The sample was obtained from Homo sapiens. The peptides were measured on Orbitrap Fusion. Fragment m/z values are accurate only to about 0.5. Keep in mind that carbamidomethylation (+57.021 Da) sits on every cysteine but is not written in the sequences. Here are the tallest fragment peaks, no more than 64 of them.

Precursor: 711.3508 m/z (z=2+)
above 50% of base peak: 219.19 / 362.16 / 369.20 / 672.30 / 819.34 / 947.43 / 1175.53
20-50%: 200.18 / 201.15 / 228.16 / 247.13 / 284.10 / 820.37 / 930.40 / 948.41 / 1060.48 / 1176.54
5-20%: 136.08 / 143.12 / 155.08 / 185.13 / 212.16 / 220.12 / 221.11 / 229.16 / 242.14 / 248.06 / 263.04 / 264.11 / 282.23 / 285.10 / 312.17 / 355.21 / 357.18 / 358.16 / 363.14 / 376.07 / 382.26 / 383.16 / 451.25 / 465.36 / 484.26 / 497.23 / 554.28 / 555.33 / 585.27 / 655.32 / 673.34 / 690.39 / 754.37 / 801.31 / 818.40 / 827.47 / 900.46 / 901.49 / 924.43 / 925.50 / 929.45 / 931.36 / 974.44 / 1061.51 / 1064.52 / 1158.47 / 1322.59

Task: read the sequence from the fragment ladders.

With m/z 711.3508 and charge 2+, the precursor has a neutral mass of 1420.687 Da.

With water plus a proton (19.018) as the starting point, the y ladder from the C-terminus reads:
y 185.13: +166.11 = a stretch of undetermined residues
y 282.23: +97.10 = P
y 369.20: +86.97 = S
y 484.26: +115.06 = D
y 672.30: +188.04 = perhaps G + M, or S + T (order unknown)
y 819.34: +147.04 = F
y 947.43: +128.09 = K/Q
y 1060.48: +113.05 = L/I
y 1175.53: +115.05 = D
y 1322.59: +147.06 = F
Between the last y ion and the whole peptide (MH+): 99.10 = V

From a start of one proton (1.007), the b ions read from the N-terminal end:
b2 247.13: +246.12 = perhaps D + M, or F + V, or M(+15.99) + V (order unknown)
b3 362.16: +115.03 = D

Sequence with mass gaps: VFDL(K/Q)F(188.04 Da)DSP(166.11 Da). Read L as L or I.

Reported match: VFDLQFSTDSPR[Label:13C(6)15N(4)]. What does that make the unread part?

188.04: ST, 188.080 by calculation
166.11: R[Label:13C(6)15N(4)], 166.109 by calculation
Peptide mass: 1420.686 Da (calculated).

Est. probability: 99%
Fragment assignments:
185.13,y1
219.19,a2
247.13,b2
282.23,y2
362.16,b3
363.14,b3 13C
369.20,y3
465.36,y8-H2O²⁺
484.26,y4
585.27,y5 or b5-H2O
655.32,y6-NH3
672.30,y6
673.34,y6 13C
801.31,y7-H2O
819.34,y7
820.37,y7 13C
929.45,y8-H2O
930.40,y8-NH3
931.36,y8-NH3 13C
947.43,y8
948.41,y8 13C
1060.48,y9
1061.51,y9 13C
1158.47,y10-NH3
1175.53,y10
1176.54,y10 13C
1322.59,y11